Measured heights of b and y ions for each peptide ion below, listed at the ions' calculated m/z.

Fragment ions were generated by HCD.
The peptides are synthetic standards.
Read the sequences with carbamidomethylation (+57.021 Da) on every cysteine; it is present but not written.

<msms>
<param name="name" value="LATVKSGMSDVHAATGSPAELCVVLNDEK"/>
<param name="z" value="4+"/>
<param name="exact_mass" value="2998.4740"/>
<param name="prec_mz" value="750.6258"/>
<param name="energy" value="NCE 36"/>
<mass>147.113 185.128 276.155 286.176 385.245 391.182 505.225 513.340 600.372 613.814 618.309 649.332 675.342 684.851 717.378 735.375 763.885 788.433 807.401 816.446 855.928 870.440 891.446 955.967 976.477 990.492 1012.510 1089.561 1226.620 1297.657</mass>
<RelativeIntensity>22.0 22.0 33.0 36.0 12.0 25.0 65.0 5.0 10.0 26.0 84.0 31.0 3.0 25.0 100.0 16.0 16.0 10.0 59.0 54.0 6.0 4.0 33.0 37.0 45.0 17.0 10.0 25.0 6.0 9.0</RelativeIntensity>
<label>"y1" "b2" "y2" "b3" "b4" "y3" "y4" "b5" "b6" "b12++" "y5" "b13++" "b21+++" "b14++" "y6" "b15++" "b16++" "b8" "b17++" "y7" "b18++" "b26+++" "b19++" "y18++" "y8" "b10" "b21++" "y9" "b12" "b13"</label>
</msms>

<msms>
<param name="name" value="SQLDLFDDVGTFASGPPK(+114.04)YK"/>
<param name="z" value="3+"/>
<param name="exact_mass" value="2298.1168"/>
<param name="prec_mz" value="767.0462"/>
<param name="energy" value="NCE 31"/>
<mass>147.113 216.098 310.176 329.182 373.713 402.224 444.209 445.740 481.259 552.314 554.793 557.293 633.828 649.367 683.362 704.361 740.875 746.420 798.389 803.441 819.388 871.923 890.473 928.465 934.415 961.510 985.978 1033.484 1042.520 1090.505 1108.579 1191.553 1209.626 1266.648 1365.716 1480.743 1595.770</mass>
<RelativeIntensity>7.0 100.0 10.0 14.0 14.0 5.0 15.0 4.0 3.0 4.0 3.0 11.0 2.0 16.0 2.0 5.0 1.0 53.0 2.0 46.0 4.0 7.0 64.0 3.0 9.0 44.0 4.0 8.0 8.0 3.0 20.0 4.0 7.0 27.0 3.0 2.0 2.0</RelativeIntensity>
<label>"y1" "b2" "y2" "b3" "y5++" "y6++" "b4" "y7++" "y8++" "y3" "y9++" "b5" "y11++" "y4" "y12++" "b6" "y13++" "y5" "y14++" "y6" "b7" "y15++" "y7" "y16++" "b8" "y8" "y17++" "b9" "y18++" "b10" "y9" "b11" "y10" "y11" "y12" "y13" "y14"</label>
</msms>

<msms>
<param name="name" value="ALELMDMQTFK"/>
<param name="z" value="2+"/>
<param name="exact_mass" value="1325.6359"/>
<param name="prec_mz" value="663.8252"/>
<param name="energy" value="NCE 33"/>
<mass>147.113 185.128 294.181 314.171 395.229 427.255 450.701 507.243 523.287 558.296 654.328 673.323 769.355 900.395 1013.479 1142.522</mass>
<RelativeIntensity>28.0 100.0 17.0 56.0 30.0 9.0 2.0 3.0 14.0 2.0 33.0 2.0 51.0 67.0 49.0 40.0</RelativeIntensity>
<label>"y1" "b2" "y2" "b3" "y3" "b4" "y7++" "y8++" "y4" "b5" "y5" "b6" "y6" "y7" "y8" "y9"</label>
</msms>

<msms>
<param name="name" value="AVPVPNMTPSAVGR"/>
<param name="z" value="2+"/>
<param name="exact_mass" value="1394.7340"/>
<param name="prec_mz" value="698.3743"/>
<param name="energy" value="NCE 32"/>
<mass>171.113 175.119 232.140 268.166 331.209 367.234 489.278 515.261 564.795 586.331 613.322 687.378 818.419 932.462 1029.515 1128.583 1225.636</mass>
<RelativeIntensity>7.0 2.0 2.0 20.0 1.0 3.0 2.0 88.0 4.0 46.0 5.0 17.0 16.0 11.0 100.0 4.0 12.0</RelativeIntensity>
<label>"b2" "y1" "y2" "b3" "y3" "b4" "y5" "y10++" "y11++" "y6" "y12++" "y7" "y8" "y9" "y10" "y11" "y12"</label>
</msms>

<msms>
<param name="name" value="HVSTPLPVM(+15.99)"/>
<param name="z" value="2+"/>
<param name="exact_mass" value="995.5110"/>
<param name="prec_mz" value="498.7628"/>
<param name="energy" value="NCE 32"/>
<mass>166.053 237.135 261.637 265.122 318.179 324.167 362.174 366.706 425.214 475.258 522.267 572.311 635.351 732.404 831.472</mass>
<RelativeIntensity>100.0 40.0 7.0 22.0 3.0 6.0 89.0 11.0 25.0 2.0 4.0 2.0 84.0 4.0 12.0</RelativeIntensity>
<label>"y1" "b2" "b5++" "y2" "b6++" "b3" "y3" "b7++" "b4" "y4" "b5" "y5" "b6" "b7" "b8"</label>
</msms>

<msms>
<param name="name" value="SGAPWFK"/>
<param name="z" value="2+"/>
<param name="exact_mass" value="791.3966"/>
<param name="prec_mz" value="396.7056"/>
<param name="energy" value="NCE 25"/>
<mass>145.061 147.113 216.098 289.160 294.181 313.151 324.679 480.261 577.313 648.350 705.372</mass>
<RelativeIntensity>91.0 9.0 36.0 55.0 30.0 1.0 17.0 13.0 100.0 18.0 23.0</RelativeIntensity>
<label>"b2" "y1" "b3" "y4++" "y2" "b4" "y5++" "y3" "y4" "y5" "y6"</label>
</msms>

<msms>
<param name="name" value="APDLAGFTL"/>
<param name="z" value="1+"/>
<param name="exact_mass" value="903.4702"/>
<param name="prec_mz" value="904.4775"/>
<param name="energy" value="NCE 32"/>
<mass>169.097 233.150 284.124 380.218 397.208 468.245 508.277 525.267 621.361 672.335 773.383 833.440</mass>
<RelativeIntensity>11.0 16.0 93.0 2.0 100.0 45.0 4.0 32.0 3.0 26.0 11.0 6.0</RelativeIntensity>
<label>"b2" "y2" "b3" "y3" "b4" "b5" "y5" "b6" "y6" "b7" "b8" "y8"</label>
</msms>